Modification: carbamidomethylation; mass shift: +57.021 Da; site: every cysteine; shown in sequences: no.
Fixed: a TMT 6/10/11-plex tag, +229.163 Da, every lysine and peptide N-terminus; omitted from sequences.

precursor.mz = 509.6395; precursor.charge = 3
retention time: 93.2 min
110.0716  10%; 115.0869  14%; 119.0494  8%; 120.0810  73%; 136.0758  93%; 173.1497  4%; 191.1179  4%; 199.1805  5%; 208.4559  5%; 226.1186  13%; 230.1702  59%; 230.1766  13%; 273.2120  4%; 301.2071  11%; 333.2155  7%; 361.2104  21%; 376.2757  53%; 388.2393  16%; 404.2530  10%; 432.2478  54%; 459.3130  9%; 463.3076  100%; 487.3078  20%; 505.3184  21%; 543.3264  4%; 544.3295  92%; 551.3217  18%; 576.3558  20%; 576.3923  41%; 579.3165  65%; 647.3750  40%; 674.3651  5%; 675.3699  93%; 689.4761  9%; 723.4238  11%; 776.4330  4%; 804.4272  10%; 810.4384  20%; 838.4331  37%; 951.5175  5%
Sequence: ASVGMYLISK (99%)
Modifications: only the fixed ones | Theoretical neutral mass: 1525.8944 Da | Mass error: +1.5 ppm | Share of listed intensity explained: 64% | Backbone bonds with an ion: 9 of 9 | Protein match: Asparagine synthetase [glutamine-hydrolyzing] (ASNS, P08243) | Protein positions: 341-350 | Precursor neutral mass: 1525.897 Da | Residues the ladder does not order: none
Assignments:
mz,ion
136.08,imm(Y)
230.17,whole tag
273.21,a(1)
301.21,b(1)
376.28,y(1)
388.24,b(2)
459.31,a(3)
463.31,y(2)
487.31,b(3)
544.33,b(4)
576.39,y(3)
647.38,a(5)
675.37,b(5)
689.48,y(4)
810.44,a(6)
838.43,b(6)
951.52,b(7)

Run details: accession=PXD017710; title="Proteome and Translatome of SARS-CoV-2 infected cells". The sample originates from Homo sapiens. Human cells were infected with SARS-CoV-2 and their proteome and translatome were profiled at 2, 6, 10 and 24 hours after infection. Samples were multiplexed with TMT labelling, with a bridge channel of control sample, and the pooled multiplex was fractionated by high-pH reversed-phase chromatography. Recorded for this sample: run type: fraction series; material: cells; fraction: 7. Peptides were generated by digestion with trypsin. Instrument and fragmentation method: Q Exactive HF, HCD.